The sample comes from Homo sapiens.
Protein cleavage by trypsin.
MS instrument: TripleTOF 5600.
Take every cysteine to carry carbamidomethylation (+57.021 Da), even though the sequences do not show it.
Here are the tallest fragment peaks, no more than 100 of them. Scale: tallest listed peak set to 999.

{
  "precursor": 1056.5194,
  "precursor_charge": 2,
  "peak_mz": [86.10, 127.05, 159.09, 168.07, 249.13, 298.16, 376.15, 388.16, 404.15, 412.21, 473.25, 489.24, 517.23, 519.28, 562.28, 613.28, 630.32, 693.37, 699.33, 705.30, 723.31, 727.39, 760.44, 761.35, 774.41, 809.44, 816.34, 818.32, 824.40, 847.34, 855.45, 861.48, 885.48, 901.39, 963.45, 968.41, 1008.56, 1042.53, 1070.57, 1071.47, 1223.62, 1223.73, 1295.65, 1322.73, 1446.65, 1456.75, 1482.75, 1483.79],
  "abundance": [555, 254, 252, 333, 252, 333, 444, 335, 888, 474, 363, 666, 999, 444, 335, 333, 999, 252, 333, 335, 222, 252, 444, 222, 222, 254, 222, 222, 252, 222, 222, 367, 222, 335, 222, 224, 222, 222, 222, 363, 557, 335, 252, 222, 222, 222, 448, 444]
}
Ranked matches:
* (-17.03)-QYEILCVSQFTLQCVLK	high, 99%
Theoretical neutral mass: 2111.0431 Da
Precursor error: -8.9 ppm
Cleavages seen: 8 of 16
From protein: D-aminoacyl-tRNA deacylase 1 (DTD1, Q8TEA8)
Protein positions: 71-87
Species: Homo sapiens
Measured neutral mass: 2111.024 Da
Peak labels: imm L/I 86.10; a3+ 376.15; b3+ 404.15; b4+ 517.23; b5-NH3+ 613.28; b5+ 630.32; y6+ 760.44; y7+ 861.48; y8+ 1008.56; y10+ 1223.62; y11+ 1322.73; y12+ 1482.75